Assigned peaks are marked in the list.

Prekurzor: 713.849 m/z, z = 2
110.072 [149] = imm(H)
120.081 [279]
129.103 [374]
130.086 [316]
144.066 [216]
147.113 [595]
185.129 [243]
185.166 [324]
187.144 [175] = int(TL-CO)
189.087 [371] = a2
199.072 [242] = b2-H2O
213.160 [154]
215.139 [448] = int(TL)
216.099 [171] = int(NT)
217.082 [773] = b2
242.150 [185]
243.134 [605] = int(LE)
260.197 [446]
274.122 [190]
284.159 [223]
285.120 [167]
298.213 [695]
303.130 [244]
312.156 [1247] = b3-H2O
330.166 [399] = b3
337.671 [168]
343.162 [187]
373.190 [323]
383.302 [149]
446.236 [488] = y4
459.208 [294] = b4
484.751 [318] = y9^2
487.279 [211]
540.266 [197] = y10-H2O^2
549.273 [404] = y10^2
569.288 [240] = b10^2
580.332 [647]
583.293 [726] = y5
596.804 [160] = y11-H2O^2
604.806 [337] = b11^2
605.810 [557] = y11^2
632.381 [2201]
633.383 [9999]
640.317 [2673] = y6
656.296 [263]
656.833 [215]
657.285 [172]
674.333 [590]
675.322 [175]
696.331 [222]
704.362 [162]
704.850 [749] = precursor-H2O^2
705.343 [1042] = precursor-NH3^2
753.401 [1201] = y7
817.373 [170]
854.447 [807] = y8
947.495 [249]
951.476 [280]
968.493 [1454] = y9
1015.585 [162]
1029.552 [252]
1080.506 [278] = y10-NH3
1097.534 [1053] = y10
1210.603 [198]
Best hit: DTLENTIGHRAAE 99%
Intensity explained: 45% | From protein: Enoyl-CoA delta isomerase 1, mitochondrial (ECI1, P42126) | Location: 191-203 | Neutral mass: 1425.683 Da

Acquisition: organism=Homo sapiens. Recorded for this sample: method: Q Exactive, LC-MS/MS. For these spectra the fragmentation method was HCD.